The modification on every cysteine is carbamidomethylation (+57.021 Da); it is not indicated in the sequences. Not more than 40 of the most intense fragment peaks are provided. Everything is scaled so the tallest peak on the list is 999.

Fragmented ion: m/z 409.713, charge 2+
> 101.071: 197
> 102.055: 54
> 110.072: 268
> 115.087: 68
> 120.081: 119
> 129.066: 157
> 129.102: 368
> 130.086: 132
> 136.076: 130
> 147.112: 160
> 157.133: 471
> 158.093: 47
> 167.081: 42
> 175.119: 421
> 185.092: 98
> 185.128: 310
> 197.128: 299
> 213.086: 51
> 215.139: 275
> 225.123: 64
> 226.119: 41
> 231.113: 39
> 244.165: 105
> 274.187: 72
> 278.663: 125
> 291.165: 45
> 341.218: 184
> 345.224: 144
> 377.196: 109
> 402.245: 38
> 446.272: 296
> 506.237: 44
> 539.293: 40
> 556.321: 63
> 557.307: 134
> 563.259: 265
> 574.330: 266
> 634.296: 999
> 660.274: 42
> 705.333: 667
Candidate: IAAGEMAR (confidence 99%)
Molecular formula: C33H59N11O11S
Share of listed intensity explained: 50%
Bond coverage: 6 of 7
Protein match: Thioredoxin domain-containing protein 3 (NME8, Q8N427)
Residues: 120-127
Organism: Homo sapiens
Observed mass: 817.411 Da
Residues the ladder does not order: M6-A7
Fragment matches:
> 101.071: 197 <internal-AG-28>
> 102.055: 54 <E immonium>
> 110.072: 268 <unassigned>
> 115.087: 68 <unassigned>
> 120.081: 119 <unassigned>
> 129.066: 157 <internal-AG>
> 129.102: 368 <unassigned>
> 130.086: 132 <unassigned>
> 136.076: 130 <unassigned>
> 147.112: 160 <unassigned>
> 157.133: 471 <a2>
> 158.093: 47 <y1-17>
> 167.081: 42 <unassigned>
> 175.119: 421 <y1>
> 185.092: 98 <unassigned>
> 185.128: 310 <b2>
> 197.128: 299 <unassigned>
> 213.086: 51 <unassigned>
> 215.139: 275 <unassigned>
> 225.123: 64 <unassigned>
> 226.119: 41 <unassigned>
> 231.113: 39 <unassigned>
> 244.165: 105 <unassigned>
> 274.187: 72 <unassigned>
> 278.663: 125 <unassigned>
> 291.165: 45 <unassigned>
> 341.218: 184 <unassigned>
> 345.224: 144 <unassigned>
> 377.196: 109 <y3>
> 402.245: 38 <unassigned>
> 446.272: 296 <unassigned>
> 506.237: 44 <y4>
> 539.293: 40 <unassigned>
> 556.321: 63 <unassigned>
> 557.307: 134 <unassigned>
> 563.259: 265 <y5>
> 574.330: 266 <unassigned>
> 634.296: 999 <y6>
> 660.274: 42 <unassigned>
> 705.333: 667 <y7>

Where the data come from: Sample organism: Homo sapiens. Digestion protease: trypsin. Fragmented by HCD.